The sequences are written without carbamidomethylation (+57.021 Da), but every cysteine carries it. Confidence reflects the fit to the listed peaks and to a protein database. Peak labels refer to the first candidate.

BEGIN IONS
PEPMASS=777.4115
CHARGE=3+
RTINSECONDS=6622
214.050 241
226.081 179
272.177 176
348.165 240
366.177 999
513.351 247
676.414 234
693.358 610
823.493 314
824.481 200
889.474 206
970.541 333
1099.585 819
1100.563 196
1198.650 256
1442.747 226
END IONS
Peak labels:
mz,ion
348.165,b3-H2O
366.177,b3
513.351,y4
676.414,y5
693.358,b6
823.493,y6
889.474,b8
970.541,y7
1099.585,y8
1198.650,y9
Proposed peptides:
1. DLHVIDPVNEVEFFYLRPK [99%]
Calculated mass: 2329.2107 Da
Share of listed intensity explained: 78%
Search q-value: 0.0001
Neutral mass: 2329.213 Da

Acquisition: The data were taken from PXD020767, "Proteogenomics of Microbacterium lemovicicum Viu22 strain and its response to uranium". The sample was prepared from Microbacterium sp. LEw-1055. Recorded for this sample: strain: Viu22. Digested with trypsin. MS instrument: Q Exactive HF.